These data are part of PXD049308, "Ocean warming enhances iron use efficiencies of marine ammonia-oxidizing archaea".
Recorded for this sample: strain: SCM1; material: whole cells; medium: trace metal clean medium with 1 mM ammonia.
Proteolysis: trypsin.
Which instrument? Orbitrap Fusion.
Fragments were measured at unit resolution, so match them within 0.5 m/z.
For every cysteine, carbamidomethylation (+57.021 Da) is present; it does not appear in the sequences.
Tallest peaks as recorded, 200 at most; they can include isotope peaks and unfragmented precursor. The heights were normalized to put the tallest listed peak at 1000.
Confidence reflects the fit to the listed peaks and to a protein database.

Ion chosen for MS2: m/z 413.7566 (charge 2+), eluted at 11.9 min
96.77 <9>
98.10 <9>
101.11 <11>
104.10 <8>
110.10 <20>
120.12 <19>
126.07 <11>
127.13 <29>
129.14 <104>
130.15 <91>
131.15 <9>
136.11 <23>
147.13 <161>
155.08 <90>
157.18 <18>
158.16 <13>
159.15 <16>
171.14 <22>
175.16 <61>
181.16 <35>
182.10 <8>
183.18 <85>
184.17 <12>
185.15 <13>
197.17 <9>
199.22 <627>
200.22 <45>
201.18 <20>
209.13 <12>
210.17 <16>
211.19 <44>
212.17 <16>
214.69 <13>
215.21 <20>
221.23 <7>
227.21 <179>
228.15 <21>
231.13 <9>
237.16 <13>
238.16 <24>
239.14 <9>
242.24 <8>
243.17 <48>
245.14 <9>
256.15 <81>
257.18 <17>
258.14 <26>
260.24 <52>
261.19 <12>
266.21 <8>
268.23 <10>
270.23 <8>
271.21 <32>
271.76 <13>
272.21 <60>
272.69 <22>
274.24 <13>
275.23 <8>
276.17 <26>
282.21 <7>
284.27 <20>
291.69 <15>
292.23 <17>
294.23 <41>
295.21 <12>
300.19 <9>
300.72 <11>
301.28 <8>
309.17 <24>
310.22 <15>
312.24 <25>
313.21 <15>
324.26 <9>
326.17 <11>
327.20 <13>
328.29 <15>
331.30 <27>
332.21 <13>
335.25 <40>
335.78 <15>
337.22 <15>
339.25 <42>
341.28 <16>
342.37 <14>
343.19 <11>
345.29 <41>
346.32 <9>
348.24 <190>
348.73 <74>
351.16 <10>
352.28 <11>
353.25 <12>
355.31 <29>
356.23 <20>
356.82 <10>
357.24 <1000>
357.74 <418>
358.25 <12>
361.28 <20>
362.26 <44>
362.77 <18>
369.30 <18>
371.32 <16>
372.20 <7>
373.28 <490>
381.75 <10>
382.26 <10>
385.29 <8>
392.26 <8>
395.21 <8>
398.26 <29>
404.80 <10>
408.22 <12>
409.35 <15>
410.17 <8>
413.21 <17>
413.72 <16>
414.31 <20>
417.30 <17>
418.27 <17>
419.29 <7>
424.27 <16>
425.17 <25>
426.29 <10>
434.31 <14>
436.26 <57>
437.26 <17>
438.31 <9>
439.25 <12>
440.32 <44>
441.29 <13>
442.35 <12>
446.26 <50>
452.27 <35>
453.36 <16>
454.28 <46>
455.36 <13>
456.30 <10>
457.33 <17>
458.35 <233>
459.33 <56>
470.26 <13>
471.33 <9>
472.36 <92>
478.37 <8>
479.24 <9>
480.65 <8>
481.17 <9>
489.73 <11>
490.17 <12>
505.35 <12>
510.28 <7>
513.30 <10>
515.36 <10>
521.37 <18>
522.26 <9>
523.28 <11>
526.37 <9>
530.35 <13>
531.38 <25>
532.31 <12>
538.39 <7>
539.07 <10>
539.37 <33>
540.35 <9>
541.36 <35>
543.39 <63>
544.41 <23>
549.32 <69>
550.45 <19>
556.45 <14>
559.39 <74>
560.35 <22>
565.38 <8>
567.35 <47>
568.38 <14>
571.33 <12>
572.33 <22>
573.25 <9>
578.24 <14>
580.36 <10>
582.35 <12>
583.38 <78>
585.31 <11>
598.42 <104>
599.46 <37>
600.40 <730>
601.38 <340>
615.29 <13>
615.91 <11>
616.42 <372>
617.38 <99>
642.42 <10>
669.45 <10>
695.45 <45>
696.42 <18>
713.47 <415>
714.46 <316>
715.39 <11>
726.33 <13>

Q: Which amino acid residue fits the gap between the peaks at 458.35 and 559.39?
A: Peak-to-peak difference 101.04; matches threonine (T), residue mass 101.05.

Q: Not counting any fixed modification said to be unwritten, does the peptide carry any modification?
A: Negative.

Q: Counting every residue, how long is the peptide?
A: Length: 8 residues.

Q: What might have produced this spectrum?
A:
  LPGTPTIK (secure)

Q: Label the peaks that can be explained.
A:
y7^2+ 357.24
y7 713.47
y6 616.42
y4 458.35
y7-H2O^2+ 348.24
y1 147.13
y1-H2O 129.14
y6-H2O 598.42
y6 iso1 617.38
a2 183.18
y5 559.39
b6-H2O 549.32
y4 iso1 459.33
y2 260.24
y2-NH3 243.17
b6 567.35
y7-H2O 695.45
b2 211.19
y4-H2O 440.32
y5-H2O 541.36
a6 539.37
y5 iso1 560.35
y3 361.28
b6-H2O iso1 550.45
y7-H2O iso1 696.42
b6 iso1 568.38
y4-H2O iso1 441.29

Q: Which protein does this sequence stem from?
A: Ribosomal protein L16 (Nmar_0449, A9A5E6), residues 153 to 160.

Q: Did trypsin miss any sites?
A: No.